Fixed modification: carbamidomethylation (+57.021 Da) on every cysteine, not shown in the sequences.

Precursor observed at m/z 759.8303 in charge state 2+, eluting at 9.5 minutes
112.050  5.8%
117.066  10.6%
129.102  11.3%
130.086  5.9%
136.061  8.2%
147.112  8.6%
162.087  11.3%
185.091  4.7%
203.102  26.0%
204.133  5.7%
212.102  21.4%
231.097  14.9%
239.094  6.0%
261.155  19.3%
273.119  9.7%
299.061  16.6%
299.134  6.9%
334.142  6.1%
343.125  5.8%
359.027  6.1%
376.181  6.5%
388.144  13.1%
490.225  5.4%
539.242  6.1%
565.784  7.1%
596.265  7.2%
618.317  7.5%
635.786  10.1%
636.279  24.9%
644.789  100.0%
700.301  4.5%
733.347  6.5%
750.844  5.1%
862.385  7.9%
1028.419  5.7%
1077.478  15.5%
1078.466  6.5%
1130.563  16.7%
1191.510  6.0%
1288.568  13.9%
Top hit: TEPNSQEDKNDGGK
Posterior probability: 90%
Precursor error: -8.8 ppm | Matched intensity: 70% | Organism: Homo sapiens | Measured neutral mass: 1517.646 Da
Identified fragments: 644.789 y12^2+, 203.102 a2, 636.279 y12-NH3^2+, 212.102 int(PN), 261.155 y3, 1077.478 y10, 231.097 b2, 1288.568 y12, 129.102 y1-H2O, 635.786 y12-H2O^2+, 147.112 y1, 862.385 y8, 618.317 y6, 596.265 y11^2+, 299.134 int(PNS), 733.347 y7, 376.181 y4, 539.242 y10^2+, 1191.510 y11, 130.086 y1-NH3, 204.133 y2, 490.225 y5, 700.301 y13-H2O^2+

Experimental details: Species sampled: Homo sapiens. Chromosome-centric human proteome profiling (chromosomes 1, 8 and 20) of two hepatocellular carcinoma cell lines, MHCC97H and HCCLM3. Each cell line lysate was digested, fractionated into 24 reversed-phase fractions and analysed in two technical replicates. Sample conditions: run type: fraction series; strain: MHCC97H; material: cells; health: hepatocellular carcinoma; method: Q Exactive, data-dependent LC-MS/MS. The fragmentation method was HCD.